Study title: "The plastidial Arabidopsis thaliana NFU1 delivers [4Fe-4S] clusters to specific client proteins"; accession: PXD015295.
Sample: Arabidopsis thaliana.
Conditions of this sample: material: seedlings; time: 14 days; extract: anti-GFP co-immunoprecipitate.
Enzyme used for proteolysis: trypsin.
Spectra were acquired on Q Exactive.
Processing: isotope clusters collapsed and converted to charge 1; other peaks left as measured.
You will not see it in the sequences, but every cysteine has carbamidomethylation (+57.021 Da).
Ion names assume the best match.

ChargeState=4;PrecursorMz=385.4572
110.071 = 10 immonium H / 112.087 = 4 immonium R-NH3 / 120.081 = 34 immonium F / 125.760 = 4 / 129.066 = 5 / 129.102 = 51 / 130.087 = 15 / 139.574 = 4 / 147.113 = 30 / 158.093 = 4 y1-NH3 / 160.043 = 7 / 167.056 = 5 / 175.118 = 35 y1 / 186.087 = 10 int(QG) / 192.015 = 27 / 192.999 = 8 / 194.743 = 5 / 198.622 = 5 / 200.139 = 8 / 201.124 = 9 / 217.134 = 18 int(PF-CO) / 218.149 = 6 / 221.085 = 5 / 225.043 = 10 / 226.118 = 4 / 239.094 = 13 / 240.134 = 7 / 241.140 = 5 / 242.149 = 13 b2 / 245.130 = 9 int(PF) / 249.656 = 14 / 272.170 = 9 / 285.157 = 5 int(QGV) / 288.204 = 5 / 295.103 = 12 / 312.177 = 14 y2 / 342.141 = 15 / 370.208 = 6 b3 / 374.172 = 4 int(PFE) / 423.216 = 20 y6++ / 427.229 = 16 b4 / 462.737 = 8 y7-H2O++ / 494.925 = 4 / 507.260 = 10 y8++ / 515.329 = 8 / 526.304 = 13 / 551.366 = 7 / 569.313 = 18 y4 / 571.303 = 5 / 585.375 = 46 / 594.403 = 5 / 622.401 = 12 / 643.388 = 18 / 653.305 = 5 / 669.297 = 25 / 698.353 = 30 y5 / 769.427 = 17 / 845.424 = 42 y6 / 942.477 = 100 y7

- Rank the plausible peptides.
    LQQGVAPFEEKHR: 99%

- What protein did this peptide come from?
  4-hydroxy-3-methylbut-2-en-1-yl diphosphate synthase (ferredoxin), chloroplastic (ISPG, F4K0E8), residues 369 to 381 (not unique: other genes encoding it, 2).

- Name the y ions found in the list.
  y1, y2, y4, y5, y6, y7 and y8.

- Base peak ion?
  m/z 942.477 corresponds to y7, i.e. the last 7 residues (PFEEKHR), charge 1+.